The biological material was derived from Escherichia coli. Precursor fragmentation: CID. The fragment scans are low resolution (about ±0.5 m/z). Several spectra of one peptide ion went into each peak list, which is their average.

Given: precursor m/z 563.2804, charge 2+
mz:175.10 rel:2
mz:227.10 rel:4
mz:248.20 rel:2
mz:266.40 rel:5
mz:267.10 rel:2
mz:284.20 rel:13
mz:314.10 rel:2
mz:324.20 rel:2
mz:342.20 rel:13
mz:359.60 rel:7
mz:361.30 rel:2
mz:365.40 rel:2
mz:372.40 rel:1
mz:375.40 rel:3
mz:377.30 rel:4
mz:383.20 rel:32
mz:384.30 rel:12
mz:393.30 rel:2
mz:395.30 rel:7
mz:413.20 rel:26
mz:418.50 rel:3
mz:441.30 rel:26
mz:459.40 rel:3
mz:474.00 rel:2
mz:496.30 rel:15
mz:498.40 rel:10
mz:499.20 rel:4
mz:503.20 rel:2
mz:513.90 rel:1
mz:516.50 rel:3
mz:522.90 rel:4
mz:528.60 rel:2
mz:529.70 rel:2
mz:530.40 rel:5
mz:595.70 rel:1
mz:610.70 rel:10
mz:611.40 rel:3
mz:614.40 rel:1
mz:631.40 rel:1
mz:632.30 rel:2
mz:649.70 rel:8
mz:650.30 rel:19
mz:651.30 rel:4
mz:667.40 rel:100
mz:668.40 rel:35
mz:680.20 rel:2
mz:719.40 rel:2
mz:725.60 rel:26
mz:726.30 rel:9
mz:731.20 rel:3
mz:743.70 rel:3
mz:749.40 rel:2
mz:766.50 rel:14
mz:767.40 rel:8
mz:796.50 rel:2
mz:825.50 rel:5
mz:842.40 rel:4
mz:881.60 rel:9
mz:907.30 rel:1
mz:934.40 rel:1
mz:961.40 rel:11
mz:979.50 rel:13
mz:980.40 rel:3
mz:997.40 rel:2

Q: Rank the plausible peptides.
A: {"EDDVGNIVHK": 0.99}

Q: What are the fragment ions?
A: b(2)-H2O (227.10), y(2) (284.20), b(3)-H2O (342.20), y(3) (383.20), y(8)^2 or b(4)-H2O (441.30), y(4) (496.30), y(6)-NH3 (650.30), y(6)-NH3 13C (651.30), y(6) (667.40), y(6) 13C (668.40), b(7)-NH3 (726.30), y(7) (766.50), y(7) 13C (767.40), b(8)-NH3 (825.50), b(8) (842.40), y(8) (881.60), b(9)-H2O (961.40), b(9) (979.50), b(9) 13C (980.40)

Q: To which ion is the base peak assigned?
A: m/z 667.40 represents y(6), namely the last 6 residues (GNIVHK), charge 1+.

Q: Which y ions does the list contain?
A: y2, y3, y4, y6, y7 and y8.